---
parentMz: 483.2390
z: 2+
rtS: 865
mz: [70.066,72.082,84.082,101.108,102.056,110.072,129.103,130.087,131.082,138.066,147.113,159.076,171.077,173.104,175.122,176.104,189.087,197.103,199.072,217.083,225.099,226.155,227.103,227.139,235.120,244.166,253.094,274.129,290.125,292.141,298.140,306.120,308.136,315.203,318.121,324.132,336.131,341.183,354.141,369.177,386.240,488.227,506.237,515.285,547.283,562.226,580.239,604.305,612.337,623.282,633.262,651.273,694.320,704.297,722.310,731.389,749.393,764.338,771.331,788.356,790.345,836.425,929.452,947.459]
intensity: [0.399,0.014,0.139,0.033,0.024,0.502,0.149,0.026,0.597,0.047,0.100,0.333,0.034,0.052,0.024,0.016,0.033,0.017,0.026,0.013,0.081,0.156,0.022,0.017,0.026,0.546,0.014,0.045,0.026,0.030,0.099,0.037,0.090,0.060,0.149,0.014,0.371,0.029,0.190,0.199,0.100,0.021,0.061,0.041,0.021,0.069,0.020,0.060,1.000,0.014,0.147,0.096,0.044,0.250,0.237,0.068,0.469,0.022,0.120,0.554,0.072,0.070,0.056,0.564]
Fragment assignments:
* 147.11 = y1
* 244.17 = y2
* 315.20 = y3
* 386.24 = y4
* 515.29 = y5
* 612.34 = y6
* 749.39 = y7
* 836.43 = y8
* 217.08 = b2
* 354.14 = b3
* 580.24 = b5
* 651.27 = b6
* 722.31 = b7
* 129.10 = y1-H2O
* 130.09 = y1-NH3
* 226.16 = y2-H2O
* 227.14 = y2-NH3
* 731.39 = y7-H2O
* 199.07 = b2-H2O
* 336.13 = b3-H2O
* 562.23 = b5-H2O
* 633.26 = b6-H2O
* 704.30 = b7-H2O
* 102.06 = a1
* 189.09 = a2
* 623.28 = a6
* 694.32 = a7
* 197.10 = SH-CO internal
* 225.10 = SH internal
* 227.10 = PE internal
* 235.12 = HP internal
* 298.14 = PEA internal
* 369.18 = PEAA internal
* 70.07 = imm P
* 84.08 = imm K-NH3
* 101.11 = imm K
* 110.07 = imm H
Matches: {"ESHPEAAPK": "almost certain, 99%"}
Monoisotopic mass: 964.4614 Da
Precursor error: +2.1 ppm
Intensity explained: 65%
Protein match: Disks large-associated protein 4 (DLGAP4, Q9Y2H0)
Location: 653-661
Organism: Homo sapiens
Observed mass: 964.463 Da

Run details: Sampled organism(s): Homo sapiens. Sample details: extract: MHC class I immunoprecipitated peptides. Enzyme field: none; sample not digested. The mass spectrometer was orbitrap.